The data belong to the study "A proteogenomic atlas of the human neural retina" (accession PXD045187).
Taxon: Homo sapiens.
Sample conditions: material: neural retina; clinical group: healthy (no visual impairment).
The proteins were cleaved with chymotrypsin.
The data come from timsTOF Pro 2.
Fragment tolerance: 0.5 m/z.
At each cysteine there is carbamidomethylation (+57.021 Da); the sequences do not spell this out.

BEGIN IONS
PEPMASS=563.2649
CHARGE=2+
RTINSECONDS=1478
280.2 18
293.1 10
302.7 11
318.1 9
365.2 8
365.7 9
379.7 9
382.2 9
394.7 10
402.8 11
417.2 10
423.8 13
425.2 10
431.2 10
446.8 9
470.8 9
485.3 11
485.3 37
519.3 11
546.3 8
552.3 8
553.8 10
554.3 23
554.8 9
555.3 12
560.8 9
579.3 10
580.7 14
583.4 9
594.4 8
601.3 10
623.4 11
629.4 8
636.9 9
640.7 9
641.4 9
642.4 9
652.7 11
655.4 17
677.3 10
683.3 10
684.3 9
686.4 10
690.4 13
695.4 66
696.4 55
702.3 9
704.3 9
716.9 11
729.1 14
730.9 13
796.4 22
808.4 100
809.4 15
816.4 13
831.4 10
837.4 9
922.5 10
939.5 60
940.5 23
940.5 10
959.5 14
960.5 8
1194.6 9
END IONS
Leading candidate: GEMIDRIEY
Assignment confidence: 0.99
Competing matches: nothing close
PTMs: none; Chemical formula: C48H76N12O17S; Error: -1.7 ppm; Explained intensity: 36%; Backbone bonds with an ion: 5 of 8; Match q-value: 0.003; Peptide ends: one end was not made by the enzyme; Residues the ladder does not order: G1-E2, I7-Y9
Annotated peaks:
y2-H2O: 293.1
b3: 318.1
b4: 431.2
b5: 546.3
precursor-H2O++: 554.3
y5-H2O: 677.3
y5: 695.4
b6: 702.3
y6: 808.4
y6 M+1: 809.4
y7-NH3: 922.5
y7: 939.5
y7 M+1: 940.5